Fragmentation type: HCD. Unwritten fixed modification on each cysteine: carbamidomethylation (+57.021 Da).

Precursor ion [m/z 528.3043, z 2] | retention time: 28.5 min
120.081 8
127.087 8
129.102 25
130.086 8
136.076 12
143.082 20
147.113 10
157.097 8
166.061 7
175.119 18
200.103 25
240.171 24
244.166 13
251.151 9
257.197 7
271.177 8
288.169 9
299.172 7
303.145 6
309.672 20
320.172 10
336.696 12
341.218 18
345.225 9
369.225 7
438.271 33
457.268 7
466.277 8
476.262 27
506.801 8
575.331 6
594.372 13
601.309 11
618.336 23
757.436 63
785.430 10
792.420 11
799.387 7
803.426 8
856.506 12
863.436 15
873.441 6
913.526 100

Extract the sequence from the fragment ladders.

Since the precursor at m/z 528.3043 has charge 2+, its neutral mass is 1054.594 Da.

y fragments, read from the C-terminus, starting with one water and one proton (19.018):
y1 147.113: +128.095 = K
y2 244.166: +97.053 = P
y3 341.218: +97.052 = P
y4 438.271: +97.053 = P
y5 594.372: +156.101 = R
y6 757.436: +163.064 = Y
y7 856.506: +99.070 = V
y8 913.526: +57.020 = G
From the last y ion to the intact peptide (MH+): 142.08 = tentatively A + A

The b ladder begins at 1.007 (a proton) and is read from the N-terminus:
b ion 143.082: +142.075 = tentatively A + A
b ion 200.103: +57.021 = G
b ion 299.172: +99.069 = V
b ion 618.336: +319.164 = a gap that fits R + Y (order open)

Together the steps give [142.075]GVYRPPPK, with each open stretch written as its mass.

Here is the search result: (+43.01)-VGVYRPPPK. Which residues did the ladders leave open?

(+43.01)-V accounts for the 142.075 gap (calc. 142.074).
Whole peptide: calculated 1054.592 Da, measured 1054.594.

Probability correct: 99%
Peak identities: y1-H2O 129.102 | y1-NH3 130.086 | imm Y 136.076 | b1 143.082 | y1 147.113 | GV internal 157.097 | b2 200.103 | y2 244.166 | a3 271.177 | b3 299.172 | b5++ 309.672 | YR internal 320.172 | y3 341.218 | y4 438.271 | y8++ 457.268 | GVYR internal 476.262 | y5 594.372 | b5-NH3 601.309 | b5 618.336 | y6 757.436 | y7 856.506 | y8 913.526